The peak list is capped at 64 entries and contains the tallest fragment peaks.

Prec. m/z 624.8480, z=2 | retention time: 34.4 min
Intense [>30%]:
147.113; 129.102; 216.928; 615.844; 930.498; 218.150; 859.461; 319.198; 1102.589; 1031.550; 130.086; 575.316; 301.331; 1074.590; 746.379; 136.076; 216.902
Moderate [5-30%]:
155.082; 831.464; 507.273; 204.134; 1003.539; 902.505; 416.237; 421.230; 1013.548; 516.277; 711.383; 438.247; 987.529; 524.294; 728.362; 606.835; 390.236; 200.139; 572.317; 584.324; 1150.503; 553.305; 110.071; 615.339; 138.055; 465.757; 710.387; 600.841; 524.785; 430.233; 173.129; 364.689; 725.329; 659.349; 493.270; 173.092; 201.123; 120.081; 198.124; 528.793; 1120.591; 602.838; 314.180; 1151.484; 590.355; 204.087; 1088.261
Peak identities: y1 at 147.113 | y2 at 218.150 | y3 at 319.198 | y4 at 390.236 | y6 at 590.355 | b6 at 572.317 | b7 at 659.349 | b8 at 746.379 | b9 at 859.461 | b9^2+ at 430.233 | b10 at 930.498 | b10^2+ at 465.757 | b11 at 1031.550 | b11^2+ at 516.277 | b12 at 1102.589 | y1-H2O at 129.102 | y1-NH3 at 130.086 | y2-H2O at 200.139 | y2-NH3 at 201.123 | b8-H2O at 728.362 | b8-H2O^2+ at 364.689 | b9-H2O^2+ at 421.230 | b11-H2O at 1013.548 | b11-H2O^2+ at 507.273 | a9 at 831.464 | a10 at 902.505 | a12 at 1074.590 | precursor-H2O^2+ at 615.844 | int(AT-H2O) at 155.082 | int(AT) at 173.092
Likeliest peptide: SASRAVSSLATAK (firm, 99%)
Precursor error: -1.5 ppm
Cleavages seen: 7 of 12
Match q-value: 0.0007
Organism: Mus musculus
Peptide ends: one end was not made by the enzyme

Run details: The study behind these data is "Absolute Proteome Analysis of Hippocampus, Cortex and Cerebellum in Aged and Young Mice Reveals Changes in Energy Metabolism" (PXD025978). Sample source (organism): Mus musculus. Recorded for this sample: strain: C57BL/10J; extract: SDS lysate, MED FASP LysC and trypsin digest. Proteolytic enzyme: trypsin. Mass spectrometer: Q Exactive HF. Fragmentation method: HCD.